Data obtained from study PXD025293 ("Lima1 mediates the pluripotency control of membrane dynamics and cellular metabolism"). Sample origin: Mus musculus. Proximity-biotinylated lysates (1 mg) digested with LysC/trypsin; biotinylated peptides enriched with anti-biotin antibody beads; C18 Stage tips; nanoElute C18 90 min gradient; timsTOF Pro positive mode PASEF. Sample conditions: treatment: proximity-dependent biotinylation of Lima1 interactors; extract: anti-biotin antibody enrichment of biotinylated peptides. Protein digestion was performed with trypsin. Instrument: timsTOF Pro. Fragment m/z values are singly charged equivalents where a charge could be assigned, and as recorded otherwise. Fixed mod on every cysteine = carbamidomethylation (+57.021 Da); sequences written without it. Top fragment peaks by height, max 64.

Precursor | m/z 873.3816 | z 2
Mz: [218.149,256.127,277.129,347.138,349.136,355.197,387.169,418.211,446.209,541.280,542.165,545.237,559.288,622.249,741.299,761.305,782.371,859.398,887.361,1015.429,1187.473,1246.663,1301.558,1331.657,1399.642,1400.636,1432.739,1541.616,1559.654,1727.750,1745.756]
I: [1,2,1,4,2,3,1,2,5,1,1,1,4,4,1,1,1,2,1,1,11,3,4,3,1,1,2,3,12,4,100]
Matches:
- SVCVLGDQQHCDEAK 99%
Formula: C69H112N22O27S2
Monoisotopic mass: 1744.7509 Da
Precursor mass error: -1.3 ppm
Share of listed intensity explained: 83%
Bond coverage: 8 of 14
Protein match: Ribosomal protein (Rpl10a, Q5XJF6)
Protein positions: 64-78
Species: Mus musculus
Identified fragments:
218.149,y2
347.138,b3
418.211,a4
446.209,b4
541.280,b5-H2O
542.165,internal HCDE
559.288,b5
622.249,y5
741.299,y6-H2O
859.398,b8
887.361,y7
1015.429,y8
1187.473,y10
1399.642,y12
1400.636,y12 13C
1559.654,y13
1745.756,prec